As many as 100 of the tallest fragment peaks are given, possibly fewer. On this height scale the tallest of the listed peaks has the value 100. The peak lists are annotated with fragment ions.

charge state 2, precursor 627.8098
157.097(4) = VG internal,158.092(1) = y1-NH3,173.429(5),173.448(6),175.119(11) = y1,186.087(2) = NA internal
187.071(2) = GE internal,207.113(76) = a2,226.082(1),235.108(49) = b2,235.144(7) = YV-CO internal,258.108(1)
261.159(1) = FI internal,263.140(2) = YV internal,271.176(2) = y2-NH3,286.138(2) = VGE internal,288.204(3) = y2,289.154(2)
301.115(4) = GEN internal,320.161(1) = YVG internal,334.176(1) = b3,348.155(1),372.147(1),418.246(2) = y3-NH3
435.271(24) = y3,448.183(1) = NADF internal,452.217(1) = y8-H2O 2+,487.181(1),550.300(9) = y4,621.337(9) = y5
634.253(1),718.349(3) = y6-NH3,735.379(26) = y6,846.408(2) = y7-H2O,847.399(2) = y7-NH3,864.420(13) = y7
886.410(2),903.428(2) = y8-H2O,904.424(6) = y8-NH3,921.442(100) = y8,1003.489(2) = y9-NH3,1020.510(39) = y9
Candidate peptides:
#1 AYVGENADFIR - confident, 99%
Mods: none
Formula: C56H83N15O18
Mass error: +0.8 ppm
Explained intensity: 95%
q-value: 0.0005
Protein: asparaginase (ansB, Q182K2)
Organism: Clostridioides difficile

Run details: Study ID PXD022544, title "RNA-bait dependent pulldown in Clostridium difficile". Organism of origin: Clostridioides difficile 630. The protease used was trypsin. Data were collected with HCD fragmentation on Orbitrap Fusion.